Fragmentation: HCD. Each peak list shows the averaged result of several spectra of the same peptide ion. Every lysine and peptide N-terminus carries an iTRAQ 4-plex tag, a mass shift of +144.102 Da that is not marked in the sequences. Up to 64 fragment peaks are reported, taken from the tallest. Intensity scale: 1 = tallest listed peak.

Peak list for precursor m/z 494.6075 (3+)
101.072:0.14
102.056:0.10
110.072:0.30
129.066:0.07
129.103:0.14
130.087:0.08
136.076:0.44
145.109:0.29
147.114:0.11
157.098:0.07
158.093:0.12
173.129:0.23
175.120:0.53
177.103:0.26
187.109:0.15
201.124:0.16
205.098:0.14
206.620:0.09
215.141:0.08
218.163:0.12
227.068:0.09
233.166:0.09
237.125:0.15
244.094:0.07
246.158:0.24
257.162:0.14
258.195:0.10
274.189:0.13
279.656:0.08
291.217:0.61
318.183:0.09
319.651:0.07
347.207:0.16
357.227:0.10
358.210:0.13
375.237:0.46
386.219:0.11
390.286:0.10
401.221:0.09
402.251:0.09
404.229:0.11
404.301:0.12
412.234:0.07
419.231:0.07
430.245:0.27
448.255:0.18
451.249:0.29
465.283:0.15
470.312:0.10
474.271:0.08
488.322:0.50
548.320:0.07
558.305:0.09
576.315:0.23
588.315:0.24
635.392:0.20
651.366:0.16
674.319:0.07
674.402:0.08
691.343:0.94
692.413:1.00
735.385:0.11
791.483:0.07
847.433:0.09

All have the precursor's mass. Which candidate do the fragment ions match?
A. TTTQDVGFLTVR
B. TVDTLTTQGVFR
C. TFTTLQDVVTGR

A. b and y ion matches: 13 for A, 3 for B and 2 for C.

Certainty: 0.99
Assigned peaks:
692.41 → y6
691.34 → b5
175.12 → y1
488.32 → y4
375.24 → y3
145.11 → intact tag
430.25 → b3-H2O
177.10 → int(GF-CO)
246.16 → b1
576.32 → b4
173.13 → int(TV-CO)
635.39 → y5
448.26 → b3
347.21 → b2
201.12 → int(TV)
101.07 → immonium Q
129.10 → int(VG-CO)
205.10 → int(GF)
257.16 → y2-NH3
274.19 → y2
358.21 → y3-NH3
218.16 → a1
158.09 → y1-NH3
357.23 → y3-H2O
470.31 → y4-H2O
847.43 → b7
558.31 → b4-H2O
318.18 → int(GFL)
674.40 → y6-H2O
215.14 → int(LT)
244.09 → int(QD)
674.32 → b5-NH3
157.10 → int(VG)
419.23 → int(GFLT)
791.48 → y7
548.32 → a4